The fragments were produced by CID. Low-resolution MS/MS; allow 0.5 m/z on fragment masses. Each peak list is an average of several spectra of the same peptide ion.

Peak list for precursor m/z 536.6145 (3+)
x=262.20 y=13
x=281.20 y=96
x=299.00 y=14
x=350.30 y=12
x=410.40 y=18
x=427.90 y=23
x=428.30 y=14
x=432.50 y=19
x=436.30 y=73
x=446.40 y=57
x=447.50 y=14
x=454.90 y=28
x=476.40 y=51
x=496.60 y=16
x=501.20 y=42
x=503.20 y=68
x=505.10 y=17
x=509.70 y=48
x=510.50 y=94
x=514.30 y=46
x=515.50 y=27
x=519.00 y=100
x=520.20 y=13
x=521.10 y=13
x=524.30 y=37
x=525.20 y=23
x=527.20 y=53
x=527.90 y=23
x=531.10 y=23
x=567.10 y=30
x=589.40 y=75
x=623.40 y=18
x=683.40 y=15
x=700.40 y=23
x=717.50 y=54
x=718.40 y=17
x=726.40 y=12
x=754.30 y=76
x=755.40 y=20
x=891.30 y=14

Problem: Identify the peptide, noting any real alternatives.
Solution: RYEAYAHQLLTSR (near certain)

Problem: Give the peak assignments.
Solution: 262.20 is y2 | 476.40 is y4 | 589.40 is y5 | 427.90 is y7++ | 726.40 is y12++ | 683.40 is b5 | 754.30 is b6 | 891.30 is b7 | 446.40 is b7++ | 510.50 is b8++ | 567.10 is b9++ | 623.40 is b10++ | 717.50 is y6 or b12++ | 755.40 is b6 isotope

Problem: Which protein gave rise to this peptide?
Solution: Cell division cycle protein 48 (cdc48, Q9P3A7), residues 774 to 786.

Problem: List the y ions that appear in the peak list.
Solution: y2, y4, y5, y7 and y12.